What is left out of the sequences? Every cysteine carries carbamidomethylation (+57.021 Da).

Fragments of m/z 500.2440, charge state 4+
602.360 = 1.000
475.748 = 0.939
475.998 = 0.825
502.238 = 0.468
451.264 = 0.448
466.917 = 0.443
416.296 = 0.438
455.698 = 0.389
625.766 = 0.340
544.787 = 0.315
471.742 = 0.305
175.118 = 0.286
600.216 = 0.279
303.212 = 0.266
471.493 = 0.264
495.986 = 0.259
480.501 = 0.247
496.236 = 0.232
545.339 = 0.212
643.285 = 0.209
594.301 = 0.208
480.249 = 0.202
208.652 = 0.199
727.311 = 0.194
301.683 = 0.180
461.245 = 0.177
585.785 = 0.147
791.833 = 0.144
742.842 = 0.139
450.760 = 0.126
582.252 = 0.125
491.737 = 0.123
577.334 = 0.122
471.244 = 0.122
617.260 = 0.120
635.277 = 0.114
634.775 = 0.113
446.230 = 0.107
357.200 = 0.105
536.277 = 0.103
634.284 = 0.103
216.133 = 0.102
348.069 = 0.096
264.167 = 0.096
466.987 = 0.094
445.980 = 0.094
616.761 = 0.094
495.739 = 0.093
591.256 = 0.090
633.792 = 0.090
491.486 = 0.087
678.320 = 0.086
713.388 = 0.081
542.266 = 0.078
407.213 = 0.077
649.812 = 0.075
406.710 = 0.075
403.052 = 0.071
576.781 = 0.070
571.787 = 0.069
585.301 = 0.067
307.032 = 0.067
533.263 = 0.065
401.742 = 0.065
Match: FERS[Phospho]PGRPSSSQGEIKR - high, 99%
PTMs: phosphorylation on S4 | Molecular formula: C80H133N28O30P | Monoisotopic mass: 1996.9480 Da | Mass error: -0.6 ppm | Bond coverage: 9 of 16 | Measured neutral mass: 1996.947 Da | Residues whose order the peaks leave open: F1-S4, P5-R7, P8-S10
Fragment ions:
602.360 = 1.000 = y5
475.748 = 0.939 = precursor-H3PO4++++
475.998 = 0.825 = precursor-H3PO4++++ 13C
502.238 = 0.468 = b4-H3PO4
451.264 = 0.448 = n/a
466.917 = 0.443 = y13+++
416.296 = 0.438 = y3
455.698 = 0.389 = b7++
625.766 = 0.340 = b11-H2O++
544.787 = 0.315 = y10++
471.742 = 0.305 = n/a
175.118 = 0.286 = y1
600.216 = 0.279 = b4
303.212 = 0.266 = y2
471.493 = 0.264 = n/a
495.986 = 0.259 = precursor-NH3++++
480.501 = 0.247 = n/a
496.236 = 0.232 = precursor-NH3++++ 13C
545.339 = 0.212 = y4
643.285 = 0.209 = n/a
594.301 = 0.208 = n/a
480.249 = 0.202 = n/a
208.652 = 0.199 = y3++
727.311 = 0.194 = b13++
301.683 = 0.180 = y5++
461.245 = 0.177 = n/a
585.785 = 0.147 = b11-H3PO4++
791.833 = 0.144 = b14++
742.842 = 0.139 = b14-H3PO4++
450.760 = 0.126 = n/a
582.252 = 0.125 = b10-H2O++
491.737 = 0.123 = n/a
577.334 = 0.122 = n/a
471.244 = 0.122 = n/a
617.260 = 0.120 = n/a
635.277 = 0.114 = b11++ 13C
634.775 = 0.113 = b11++
446.230 = 0.107 = n/a
357.200 = 0.105 = y6-NH3++
536.277 = 0.103 = y10-NH3++
634.284 = 0.103 = n/a
216.133 = 0.102 = n/a
348.069 = 0.096 = n/a
264.167 = 0.096 = y4-H2O++
466.987 = 0.094 = n/a
445.980 = 0.094 = n/a
616.761 = 0.094 = n/a
495.739 = 0.093 = precursor-H2O++++
591.256 = 0.090 = b10++
633.792 = 0.090 = n/a
491.486 = 0.087 = n/a
678.320 = 0.086 = b13-H3PO4++
713.388 = 0.081 = y6-NH3
542.266 = 0.078 = b10-H3PO4++
407.213 = 0.077 = b7-H3PO4++ 13C
649.812 = 0.075 = b12-H3PO4++
406.710 = 0.075 = b7-H3PO4++
403.052 = 0.071 = n/a
576.781 = 0.070 = n/a
571.787 = 0.069 = n/a
585.301 = 0.067 = n/a
307.032 = 0.067 = n/a
533.263 = 0.065 = n/a
401.742 = 0.065 = n/a

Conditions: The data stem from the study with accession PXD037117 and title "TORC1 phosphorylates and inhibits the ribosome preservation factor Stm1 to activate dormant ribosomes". Species listed for the study: Saccharomyces cerevisiae and Homo sapiens. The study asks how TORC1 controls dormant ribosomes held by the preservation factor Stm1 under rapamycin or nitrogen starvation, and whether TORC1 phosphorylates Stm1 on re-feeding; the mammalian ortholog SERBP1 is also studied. Conditions of this sample: extract: phosphopeptides (Fe(III)-IMAC enrichment). Note that the instrument was Orbitrap Fusion Lumos.